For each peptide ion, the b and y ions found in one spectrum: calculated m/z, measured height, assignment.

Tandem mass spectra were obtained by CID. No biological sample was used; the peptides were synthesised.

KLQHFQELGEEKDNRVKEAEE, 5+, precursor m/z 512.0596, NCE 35
148.060=1 y1+
242.186=1 b2+
254.156=1 b4++
327.690=2 b5++
370.245=2 b3+
391.719=3 b6++
406.542=1 y10+++
449.556=19 y11+++
456.240=7 b7++
477.183=1 y4+
487.749=100 y8++
489.925=10 b12+++
528.267=73 b13+++
541.293=4 b9++
545.262=4 y9++
549.272=4 y14+++
566.281=4 b14+++
592.287=14 y15+++
605.814=13 b10++
609.310=6 y10++
634.973=2 y16+++
654.372=3 b5+
670.336=6 b11++
673.831=3 y11++
683.996=6 y17+++
694.036=2 b17+++
704.346=1 y6+
729.682=3 y18+++
734.383=1 b12++
760.729=4 b19+++
766.863=4 y13++
791.897=1 b13++
823.405=2 y14++
951.956=1 y16++

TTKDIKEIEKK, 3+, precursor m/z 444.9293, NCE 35
147.113=25 y1+
203.103=21 b2+
275.208=54 y2+
323.692=21 y5++
331.198=25 b3+
344.205=8 b6++
387.740=92 y6++
404.250=46 y3+
408.727=29 b7++
446.225=8 b4+
465.269=21 b8++
501.795=42 y8++
517.334=75 y4+
529.790=92 b9++
559.309=25 b5+
565.843=54 y9++
593.838=100 b10++
616.366=17 y10++
646.377=71 y5+
687.404=12 b6+
774.472=12 y6+

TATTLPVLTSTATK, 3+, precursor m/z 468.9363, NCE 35
173.092=11 b2+
361.208=11 y7++
420.245=6 y4+
459.269=42 y9++
488.271=6 b5+
507.277=11 y5+
585.324=8 b6+
608.325=67 y6+
616.858=100 y12++
652.377=6 y13++
684.393=11 b7+
721.409=11 y7+

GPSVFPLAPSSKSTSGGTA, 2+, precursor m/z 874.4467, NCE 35
341.182=2 b4+
392.178=2 y5+
488.250=10 b5+
490.238=1 y11++
580.257=3 y7+
582.299=2 y13++
585.303=2 b6+
628.338=3 b13++
630.825=4 y14++
698.387=7 b7+
704.359=22 y15++
722.378=5 b15++
750.888=37 b16++
753.894=3 y16++
769.424=37 b8+
779.399=5 b17++
795.384=5 y9+
797.410=3 y17++
829.923=10 b18++
845.936=3 y18++
979.469=80 y11+
1040.541=2 b11+
1050.506=23 y12+
1163.590=4 y13+
1168.636=4 b12+
1255.668=2 b13+
1260.643=100 y14+
1356.716=6 b14+
1407.711=16 y15+

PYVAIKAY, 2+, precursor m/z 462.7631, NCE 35
182.081=14 y1+
253.118=11 y2+
261.123=65 b2+
332.705=2 y6++
360.192=30 b3+
372.226=15 b7++
381.213=15 y3+
431.229=16 b4+
494.297=16 y4+
544.313=15 b5+
565.334=50 y5+
664.403=100 y6+
672.408=8 b6+
743.445=12 b7+
827.466=14 y7+

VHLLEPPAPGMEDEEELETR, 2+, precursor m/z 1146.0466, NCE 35
350.219=3 b3+
463.303=2 b4+
592.345=25 b5+
850.378=22 y15++
857.488=6 b8+
905.421=3 y7+
1020.448=1 y8+
1027.983=2 y18++
1096.512=1 y19++
1386.672=2 b13+
1434.605=16 y12+
1505.642=6 y13+
1602.695=6 y14+
1699.748=100 y15+
1828.791=5 y16+
1941.875=4 y17+

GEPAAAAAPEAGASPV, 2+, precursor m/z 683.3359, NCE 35
215.139=9 y2+
284.124=1 b3+
302.171=4 y3+
355.161=5 b4+
426.198=12 b5+
430.230=2 y5+
497.235=24 b6+
501.267=8 y6+
568.273=84 b7+
630.309=29 y7+
639.310=98 b8+
727.362=100 y8+
736.362=4 b9+
798.399=97 y9+
865.405=12 b10+
869.436=24 y10+
936.442=6 b11+
940.473=17 y11+
993.464=3 b12+
1011.511=8 y12+
1064.501=12 b13+
1151.533=22 b14+

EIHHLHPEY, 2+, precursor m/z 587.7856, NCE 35
311.124=2 y2+
380.193=12 b3+
398.193=1 y6++
408.177=100 y3+
432.727=2 b7++
466.722=46 y7++
497.249=41 b8++
517.252=7 b4+
523.264=14 y8++
545.235=8 y4+
630.336=11 b5+
658.320=12 y5+
767.395=84 b6+
795.378=25 y6+
932.437=5 y7+

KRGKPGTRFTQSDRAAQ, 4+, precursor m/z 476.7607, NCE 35
147.076=4 y1+
235.664=4 b4++
284.190=4 b5++
285.203=2 b2+
312.701=2 b6++
342.225=6 b3+
377.224=8 b10+++
419.911=14 b11+++
427.550=2 y11+++
441.275=2 b8++
445.252=20 y4+
448.921=10 b12+++
470.320=30 b4+
487.264=8 b13+++
539.297=12 b14+++
560.279=10 y5+
562.976=12 b15+++
565.333=4 b10++
567.373=2 b5+
586.655=100 b16+++
592.647=14 y16+++
624.394=18 b6+
640.821=10 y11++
647.311=28 y6+
669.331=28 y12++
717.858=32 y13++
730.392=2 b13++

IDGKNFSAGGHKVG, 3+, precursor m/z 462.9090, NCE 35
175.108=3 y2+
220.634=4 y4++
229.118=13 b2+
249.145=3 y5++
277.656=13 y6++
303.203=4 y3+
313.174=14 y7++
356.690=5 y8++
381.693=5 b7++
414.235=3 b4+
417.211=6 b8++
430.225=4 y9++
440.262=16 y4+
445.722=14 b9++
487.246=8 y10++
497.283=5 y5+
528.278=4 b5+
542.762=13 b11++
551.294=4 y11++
554.305=25 y6+
579.804=57 y12++
606.810=20 b12++
625.342=16 y7+
637.318=100 y13++
656.344=3 b13++
675.346=3 b6+
712.374=4 y8+
762.378=5 b7+
833.415=3 b8+